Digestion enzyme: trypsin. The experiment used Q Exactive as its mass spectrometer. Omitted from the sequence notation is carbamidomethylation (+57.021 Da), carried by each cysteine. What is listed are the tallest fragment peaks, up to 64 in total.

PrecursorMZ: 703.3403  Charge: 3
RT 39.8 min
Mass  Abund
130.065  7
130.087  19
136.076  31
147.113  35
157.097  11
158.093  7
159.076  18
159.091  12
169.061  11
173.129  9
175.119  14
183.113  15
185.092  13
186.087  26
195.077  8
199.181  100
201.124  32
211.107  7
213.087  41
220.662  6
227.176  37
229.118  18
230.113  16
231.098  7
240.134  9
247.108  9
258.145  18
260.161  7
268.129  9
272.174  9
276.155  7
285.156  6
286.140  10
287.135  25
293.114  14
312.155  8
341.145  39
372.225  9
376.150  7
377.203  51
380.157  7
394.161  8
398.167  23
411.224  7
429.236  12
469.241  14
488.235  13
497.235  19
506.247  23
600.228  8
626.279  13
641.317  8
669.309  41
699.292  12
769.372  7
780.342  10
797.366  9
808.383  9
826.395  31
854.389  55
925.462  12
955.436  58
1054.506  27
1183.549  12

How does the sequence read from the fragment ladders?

The 3+ precursor at m/z 703.3403 corresponds to a neutral mass of 2106.999 Da.

y fragments, read from the C-terminus, starting with one water and one proton (19.018):
y1 147.113: +128.095 = K
y2 276.155: +129.042 = E
y3 377.203: +101.048 = T
y4 506.247: +129.044 = E
y5 669.309: +163.062 = Y
y6 797.366: +128.057 = Q
y7 854.389: +57.023 = G
y8 955.436: +101.047 = T
y10 1183.549: +228.113 = a gap that may be D + L/I, or E + V, or M + P (this step gives no order)
From the final y ion to the full peptide (MH+): 924.46 = a gap, not read here

Start at 1.007 (a proton) and follow the b series from the N-terminus:
b2 227.176: +226.169 = a mass that would fit L/I + L/I
b4 429.236: +202.060 = a gap that may be A + M, or D + S (this step gives no order)
b6 641.317: +212.081 = a gap that may be D + P (this step gives no order)
b7 769.372: +128.055 = Q
b8 826.395: +57.023 = G
b9 925.462: +99.067 = V
b10 1054.506: +129.044 = E

Joining the ladders at b 1054.506 and y 955.436: 99.07 = V

Sequence with mass gaps: (226.169 Da)(202.060 Da)(212.081 Da)QGVEVTGQYETEK.

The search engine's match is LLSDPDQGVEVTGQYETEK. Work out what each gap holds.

The gap of 226.169 is LL, calculated 226.168.
The gap of 202.060 is SD, calculated 202.059.
The gap of 212.081 is PD, calculated 212.080.
Peptide mass: 2106.996 Da (calculated).

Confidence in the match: 0.99
Peak annotations: 147.113 [y1], 276.155 [y2], 377.203 [y3], 506.247 [y4], 669.309 [y5], 797.366 [y6], 854.389 [y7], 955.436 [y8], 1183.549 [y10], 227.176 [b2], 429.236 [b4], 641.317 [b6], 769.372 [b7], 826.395 [b8], 925.462 [b9], 1054.506 [b10], 130.087 [y1-NH3], 258.145 [y2-H2O], 488.235 [y4-H2O], 780.342 [y6-NH3], 411.224 [b4-H2O], 808.383 [b8-H2O], 199.181 [a2], 157.097 [int GV], 158.093 [int QG-CO], 159.076 [int TG], 173.129 [int LS-CO], 183.113 [int LS-H2O], 185.092 [int DP-CO], 186.087 [int QG], 201.124 [int LS], 211.107 [int VE-H2O], 213.087 [int DP], 229.118 [int VE], 231.098 [int ET], 268.129 [int GVE-H2O], 285.156 [int QGV], 286.140 [int GVE], 287.135 [int TGQ], 293.114 [int YE], 341.145 [int PDQ], 376.150 [int YET-H2O], 394.161 [int YET], 398.167 [int PDQG], 497.235 [int PDQGV], 626.279 [int PDQGVE], 136.076 [imm(Y)]